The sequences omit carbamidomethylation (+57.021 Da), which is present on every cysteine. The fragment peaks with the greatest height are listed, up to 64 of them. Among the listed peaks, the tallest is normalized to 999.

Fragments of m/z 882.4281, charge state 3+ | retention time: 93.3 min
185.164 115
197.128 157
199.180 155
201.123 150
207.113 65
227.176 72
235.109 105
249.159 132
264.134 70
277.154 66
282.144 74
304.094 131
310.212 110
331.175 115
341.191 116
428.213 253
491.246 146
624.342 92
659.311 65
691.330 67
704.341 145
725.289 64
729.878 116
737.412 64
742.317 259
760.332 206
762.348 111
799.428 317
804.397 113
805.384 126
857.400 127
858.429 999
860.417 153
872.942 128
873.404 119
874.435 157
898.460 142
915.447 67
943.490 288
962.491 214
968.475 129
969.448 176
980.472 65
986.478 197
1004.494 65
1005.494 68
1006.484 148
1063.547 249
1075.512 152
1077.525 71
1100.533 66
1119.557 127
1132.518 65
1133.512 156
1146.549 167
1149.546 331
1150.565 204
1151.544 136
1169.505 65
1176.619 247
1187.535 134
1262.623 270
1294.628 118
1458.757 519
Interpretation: MGDANASIPTTQPVLYQPMFAAHGK, highly likely, 90%
Modified residues: none | Molecular formula: C117H181N31O35S2 | Precursor mass error: -5.8 ppm | Cleavages seen: 8 of 24 | Neutral mass: 2644.262 Da | Residues the ladder does not order: M1-D3, A4-I8, P9-Q12, P13-V14, P18-A22, H23-K25
Fragment ions: y(8) at 858.429; y(13) at 1458.757; y(10) at 1149.546; y(17)^2 at 943.490; y(11) at 1262.623; b(8)-H2O at 742.317; int. PTTQ at 428.213; b(8) at 760.332; y(9) at 986.478; y(9)-NH3 at 969.448; b(12) at 1187.535; b(3) at 304.094; y(13)^2 at 729.878; y(3) at 341.191; int. PVL at 310.212; b(12)-H2O at 1169.505; y(10)-NH3 at 1132.518

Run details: Proteolytic enzyme: trypsin.